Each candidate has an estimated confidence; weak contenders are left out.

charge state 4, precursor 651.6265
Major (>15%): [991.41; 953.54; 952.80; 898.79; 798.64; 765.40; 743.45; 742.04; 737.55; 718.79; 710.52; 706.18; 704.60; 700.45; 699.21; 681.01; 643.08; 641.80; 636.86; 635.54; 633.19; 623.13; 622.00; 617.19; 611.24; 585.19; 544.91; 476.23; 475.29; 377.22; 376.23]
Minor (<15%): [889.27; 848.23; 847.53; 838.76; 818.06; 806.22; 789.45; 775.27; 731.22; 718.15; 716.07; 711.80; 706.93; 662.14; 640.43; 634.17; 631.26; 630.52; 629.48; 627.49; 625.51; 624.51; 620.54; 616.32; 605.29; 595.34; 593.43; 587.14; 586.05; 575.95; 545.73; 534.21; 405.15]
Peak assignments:
| m/z | ion |
|---|---|
| 376.23 | y1 +K[TMT6plex] |
| 475.29 | y2 +V |
| 737.55 | y4 +DF |
| 405.15 | y5²⁺ +A |
| 718.15 | y11²⁺ |
| 699.21 | b4 |
| 742.04 | b12²⁺ |
| 798.64 | b13²⁺ +I |
| 848.23 | b14²⁺ +V |
| 898.79 | b15²⁺ +T |
| 789.45 | b13-H2O²⁺ |
| 991.41 | b17²⁺ or y7-NH3 |
| 377.22 | y1+i |
| 476.23 | y2+i |
Assignment: [TMT6plex]-AVWLPGSQTELAIVTADFVK[TMT6plex]
P(correct): 0.90
Modifications: a TMT 6/10/11-plex tag on the N-terminus and a TMT 6/10/11-plex tag on K20
Elemental formula: C116[13C]8H197N25[15N]2O33
Calculated monoisotopic mass: 2602.4776 Da
Explained intensity: 34%
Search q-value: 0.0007
Protein match: E3 ubiquitin-protein ligase UBR4 (Ubr4, A2AN08)
Residues: 2003-2022
Protein's organism: Mus musculus
Measured neutral mass: 2602.477 Da

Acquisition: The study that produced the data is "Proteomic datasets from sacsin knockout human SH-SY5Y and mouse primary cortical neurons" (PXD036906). The sample originates from Mus musculus. For digestion, trypsin was used. Peptide fragmentation: CID. Fragment m/z values are accurate only to about 0.5.